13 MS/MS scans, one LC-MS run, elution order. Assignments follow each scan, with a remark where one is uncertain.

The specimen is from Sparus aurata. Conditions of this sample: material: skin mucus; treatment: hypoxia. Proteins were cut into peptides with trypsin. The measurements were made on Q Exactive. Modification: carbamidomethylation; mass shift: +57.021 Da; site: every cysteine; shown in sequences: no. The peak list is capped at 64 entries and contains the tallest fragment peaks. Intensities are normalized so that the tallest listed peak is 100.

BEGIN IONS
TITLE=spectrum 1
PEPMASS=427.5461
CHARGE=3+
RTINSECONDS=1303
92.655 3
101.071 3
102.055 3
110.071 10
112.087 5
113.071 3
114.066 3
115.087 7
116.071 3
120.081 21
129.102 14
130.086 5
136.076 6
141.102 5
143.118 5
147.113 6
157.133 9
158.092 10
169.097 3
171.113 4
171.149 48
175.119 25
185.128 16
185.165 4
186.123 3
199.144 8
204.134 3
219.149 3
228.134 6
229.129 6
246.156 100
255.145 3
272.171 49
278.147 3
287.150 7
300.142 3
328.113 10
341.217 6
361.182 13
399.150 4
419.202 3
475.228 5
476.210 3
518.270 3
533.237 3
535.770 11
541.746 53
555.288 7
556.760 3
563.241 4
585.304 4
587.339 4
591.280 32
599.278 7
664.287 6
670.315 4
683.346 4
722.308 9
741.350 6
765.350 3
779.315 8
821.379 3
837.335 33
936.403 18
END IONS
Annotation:
mz,ion
112.087,Imm-R-NH3
120.081,Imm-F
158.092,y1-NH3
171.149,a2
175.119,y1
199.144,b2
229.129,y2-NH3
246.156,y2
361.182,y3
419.202,int(FRD)
476.210,y4
518.270,int(VFRD)
533.237,y9-NH3++
541.746,y9++
563.241,y5
591.280,y10++
664.287,y6
779.315,y7
Interpretation: VVFRDTSDDAR (high)
Residues the ladder does not order: F3-R4

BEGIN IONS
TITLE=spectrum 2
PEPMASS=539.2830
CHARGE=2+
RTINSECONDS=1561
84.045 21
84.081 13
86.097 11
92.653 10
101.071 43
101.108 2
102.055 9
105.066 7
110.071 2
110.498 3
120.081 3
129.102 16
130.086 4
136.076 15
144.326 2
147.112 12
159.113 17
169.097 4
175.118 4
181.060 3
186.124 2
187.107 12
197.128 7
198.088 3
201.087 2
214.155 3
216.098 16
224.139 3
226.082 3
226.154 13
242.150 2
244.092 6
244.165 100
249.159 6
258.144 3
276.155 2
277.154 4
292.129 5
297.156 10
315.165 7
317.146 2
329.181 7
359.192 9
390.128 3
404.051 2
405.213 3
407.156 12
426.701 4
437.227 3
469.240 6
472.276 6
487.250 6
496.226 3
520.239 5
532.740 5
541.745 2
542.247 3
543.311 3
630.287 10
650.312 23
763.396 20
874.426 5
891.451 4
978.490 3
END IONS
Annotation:
mz,ion
84.045,Imm-Q-NH3
84.081,Imm-K-NH3
86.097,Imm-L/I
101.071,Imm-Q
101.108,Imm-K
129.102,y1-H2O
130.086,y1-NH3
136.076,Imm-Y
147.112,y1
159.113,a2
169.097,b2-H2O
187.107,b2
198.088,int(SQ-H2O)
214.155,int(QL-CO)
216.098,int(SQ)
226.154,y2-H2O
242.150,int(QL)
244.092,int(QD)
244.165,y2
249.159,int(LY-CO)
277.154,int(LY)
292.129,int(YQ)
297.156,b3-H2O
315.165,b3
317.146,y5-NH3++
329.181,int(SQL)
359.192,y3
405.213,int(QLY)
407.156,int(YQD)
437.227,y7-H2O++
469.240,y4-H2O
487.250,y4
520.239,int(LYQD)
650.312,y5
763.396,y6
874.426,y7-NH3
891.451,y7
978.490,y8
Interpretation: VSQLYQDPK (high)
Residues the ladder does not order: none

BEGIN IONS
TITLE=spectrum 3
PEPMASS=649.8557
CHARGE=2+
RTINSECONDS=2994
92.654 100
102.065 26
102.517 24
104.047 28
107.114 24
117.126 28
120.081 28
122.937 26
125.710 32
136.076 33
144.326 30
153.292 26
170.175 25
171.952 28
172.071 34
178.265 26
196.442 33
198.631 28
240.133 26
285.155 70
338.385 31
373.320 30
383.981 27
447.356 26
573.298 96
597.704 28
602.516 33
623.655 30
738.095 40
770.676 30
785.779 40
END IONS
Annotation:
mz,ion
172.071,b2
285.155,b3
573.298,y5
Interpretation: NGIAGVLTPSNQK (fairly high)
Residues the ladder does not order: N1-G2, A4-T8, P9-K13

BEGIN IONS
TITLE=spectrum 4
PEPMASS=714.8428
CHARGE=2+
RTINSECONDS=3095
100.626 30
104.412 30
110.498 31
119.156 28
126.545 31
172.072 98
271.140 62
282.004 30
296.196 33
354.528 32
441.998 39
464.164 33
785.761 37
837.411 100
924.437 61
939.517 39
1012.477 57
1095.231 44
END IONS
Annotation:
mz,ion
172.072,b2
271.140,b3
837.411,y9
924.437,y10
Interpretation: GNVFSSPGSGGSTFK (fairly high)
Residues the ladder does not order: G1-N2, F4-S5, P7-K15

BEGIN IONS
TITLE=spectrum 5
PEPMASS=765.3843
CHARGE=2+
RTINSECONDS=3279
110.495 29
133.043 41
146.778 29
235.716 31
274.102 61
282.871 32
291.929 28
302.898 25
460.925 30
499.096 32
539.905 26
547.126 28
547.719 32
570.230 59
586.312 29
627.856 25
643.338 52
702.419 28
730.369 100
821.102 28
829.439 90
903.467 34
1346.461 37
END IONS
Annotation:
mz,ion
133.043,Imm-C(cam)
570.230,b5-H2O
586.312,y6
643.338,y7
730.369,y8
829.439,y9
Interpretation: ELCQGLVSGPGGVEK (fairly high)
Residues the ladder does not order: E1-L6, P10-K15

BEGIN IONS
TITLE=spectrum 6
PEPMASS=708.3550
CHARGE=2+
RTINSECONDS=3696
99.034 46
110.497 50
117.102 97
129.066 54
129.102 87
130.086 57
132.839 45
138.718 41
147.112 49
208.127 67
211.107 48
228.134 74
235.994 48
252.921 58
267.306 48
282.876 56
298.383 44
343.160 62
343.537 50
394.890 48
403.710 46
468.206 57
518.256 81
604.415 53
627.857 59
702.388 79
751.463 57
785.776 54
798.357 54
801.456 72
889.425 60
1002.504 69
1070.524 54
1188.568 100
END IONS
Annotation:
mz,ion
129.102,y1-H2O
130.086,y1-NH3
147.112,y1
211.107,b2-NH3
228.134,b2
343.160,b3
518.256,y4
889.425,y7
1002.504,y8
1188.568,y10
Interpretation: VQDALEELDQQK (high)
Residues the ladder does not order: V1-Q2, E6-L8, D9-Q11

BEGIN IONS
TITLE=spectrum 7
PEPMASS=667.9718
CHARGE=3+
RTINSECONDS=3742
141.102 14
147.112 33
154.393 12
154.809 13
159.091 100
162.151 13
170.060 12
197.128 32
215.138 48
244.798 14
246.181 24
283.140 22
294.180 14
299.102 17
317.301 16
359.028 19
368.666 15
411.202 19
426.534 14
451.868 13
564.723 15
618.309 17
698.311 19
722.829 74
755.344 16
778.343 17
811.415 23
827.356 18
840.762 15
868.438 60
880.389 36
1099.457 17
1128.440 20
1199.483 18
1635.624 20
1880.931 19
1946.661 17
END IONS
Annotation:
mz,ion
147.112,y1
159.091,Imm-W
215.138,a2
246.181,y2
411.202,b3-H2O
618.309,y6
698.311,int(PRADEE)
722.829,y13++
778.343,y14-H2O++
811.415,b6
880.389,y15++
Interpretation: ELWEPRADEEEGEDAVK (fairly high)
Residues the ladder does not order: E1-L2, W3-E4, P5-R6, A7-E11, G12-A15

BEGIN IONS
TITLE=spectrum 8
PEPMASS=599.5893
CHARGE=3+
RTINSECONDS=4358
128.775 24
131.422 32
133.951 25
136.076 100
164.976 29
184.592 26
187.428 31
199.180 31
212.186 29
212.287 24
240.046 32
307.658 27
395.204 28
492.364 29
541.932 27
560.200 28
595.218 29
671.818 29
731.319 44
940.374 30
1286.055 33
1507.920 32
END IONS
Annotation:
mz,ion
136.076,Imm-Y
395.204,y3
731.319,y12++
940.374,b8
Interpretation: YGDFRADDADEFGYR (low)

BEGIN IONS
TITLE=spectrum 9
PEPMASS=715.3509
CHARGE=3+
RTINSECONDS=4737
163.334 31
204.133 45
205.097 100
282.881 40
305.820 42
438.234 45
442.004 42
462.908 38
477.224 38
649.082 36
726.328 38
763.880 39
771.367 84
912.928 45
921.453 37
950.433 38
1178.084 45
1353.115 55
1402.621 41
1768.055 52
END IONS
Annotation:
mz,ion
204.133,y2
205.097,b2
438.234,y4
763.880,y14++
771.367,y7
Interpretation: FGVQADRVDQSAVGFEYAGK (fairly high)
Residues the ladder does not order: F1-G2, V3-D6, R7-V13, G14-E16, Y17-A18, G19-K20

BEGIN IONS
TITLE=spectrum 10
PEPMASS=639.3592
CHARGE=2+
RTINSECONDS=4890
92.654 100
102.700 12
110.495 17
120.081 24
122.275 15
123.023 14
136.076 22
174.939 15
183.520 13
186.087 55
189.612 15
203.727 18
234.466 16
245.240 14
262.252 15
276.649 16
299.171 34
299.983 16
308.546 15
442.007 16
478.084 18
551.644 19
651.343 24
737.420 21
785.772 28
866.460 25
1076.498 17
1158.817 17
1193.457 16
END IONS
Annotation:
mz,ion
136.076,Imm-Y
186.087,b2
299.171,b3
866.460,y7
Interpretation: ANLIYQVDTLK (fairly high)
Residues the ladder does not order: A1-N2, Y5-K11

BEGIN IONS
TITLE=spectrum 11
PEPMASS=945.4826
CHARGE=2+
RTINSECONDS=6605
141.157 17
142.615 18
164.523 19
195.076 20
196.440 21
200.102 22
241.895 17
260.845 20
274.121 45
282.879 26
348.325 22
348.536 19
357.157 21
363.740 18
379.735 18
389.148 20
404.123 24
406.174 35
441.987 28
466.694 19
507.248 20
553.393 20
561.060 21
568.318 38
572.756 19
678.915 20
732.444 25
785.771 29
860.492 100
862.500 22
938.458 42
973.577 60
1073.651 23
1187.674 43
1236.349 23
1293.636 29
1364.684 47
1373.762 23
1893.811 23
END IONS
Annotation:
mz,ion
274.121,b2
389.148,b3
404.123,int(CDQ)
860.492,y8
973.577,y9
1187.674,y11
1373.762,y12
Interpretation: ICDQWDVLGALTQSRK (fairly high)
Residues the ladder does not order: I1-C2, D6-V7, G9-K16

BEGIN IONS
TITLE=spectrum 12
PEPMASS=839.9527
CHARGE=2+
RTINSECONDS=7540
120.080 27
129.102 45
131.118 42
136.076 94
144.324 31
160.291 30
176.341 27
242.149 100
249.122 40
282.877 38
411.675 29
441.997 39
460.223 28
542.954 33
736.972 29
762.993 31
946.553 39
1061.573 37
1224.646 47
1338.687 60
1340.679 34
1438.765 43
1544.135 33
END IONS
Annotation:
mz,ion
136.076,Imm-Y
242.149,b2
946.553,y8
1061.573,y9
1224.646,y10
1338.687,y11
Interpretation: LQVNYDTTLELLTR (fairly high)
Residues the ladder does not order: L1-Q2, T7-R14

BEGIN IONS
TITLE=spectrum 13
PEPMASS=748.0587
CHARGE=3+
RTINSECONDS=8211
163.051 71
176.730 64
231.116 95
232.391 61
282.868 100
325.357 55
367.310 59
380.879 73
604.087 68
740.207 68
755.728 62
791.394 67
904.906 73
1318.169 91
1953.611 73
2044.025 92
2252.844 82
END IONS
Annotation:
mz,ion
231.116,b2
791.394,y16++
Interpretation: VMLFIGGPPTQGPGMVVGDELK (low)